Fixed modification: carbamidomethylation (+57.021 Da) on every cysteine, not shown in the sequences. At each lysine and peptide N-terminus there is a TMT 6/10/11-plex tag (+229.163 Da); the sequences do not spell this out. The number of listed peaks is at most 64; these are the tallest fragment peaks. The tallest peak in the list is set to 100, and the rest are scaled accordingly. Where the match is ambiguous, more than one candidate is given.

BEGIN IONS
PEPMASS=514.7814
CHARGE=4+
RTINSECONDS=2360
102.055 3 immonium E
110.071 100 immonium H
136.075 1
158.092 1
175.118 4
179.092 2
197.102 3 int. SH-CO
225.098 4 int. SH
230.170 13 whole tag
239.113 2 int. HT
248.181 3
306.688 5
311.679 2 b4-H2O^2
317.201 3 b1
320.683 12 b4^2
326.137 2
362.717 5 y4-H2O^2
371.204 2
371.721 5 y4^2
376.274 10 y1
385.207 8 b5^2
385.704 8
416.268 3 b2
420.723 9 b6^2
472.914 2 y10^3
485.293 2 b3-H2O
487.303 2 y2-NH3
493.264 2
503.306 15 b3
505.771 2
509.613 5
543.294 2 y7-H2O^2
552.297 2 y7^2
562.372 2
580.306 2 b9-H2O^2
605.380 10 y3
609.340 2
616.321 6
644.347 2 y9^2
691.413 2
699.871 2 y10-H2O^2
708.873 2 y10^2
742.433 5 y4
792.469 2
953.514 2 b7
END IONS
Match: SVSHEALHSHHTQK
Conf.: 0.99
Competing matches: none in contention
PTMs: only the fixed ones
Formula: C83[13C]8H144N26[15N]2O26
Monoisotopic mass: 2055.1016 Da
Mass error: -2.5 ppm
Explained intensity: 82%
Bond coverage: 10 of 13
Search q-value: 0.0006
Precursor neutral mass: 2055.096 Da

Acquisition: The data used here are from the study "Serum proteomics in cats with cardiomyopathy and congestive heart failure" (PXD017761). The sample under study is from Felis catus. The peptides result from digestion with trypsin. Instrument | Q Exactive.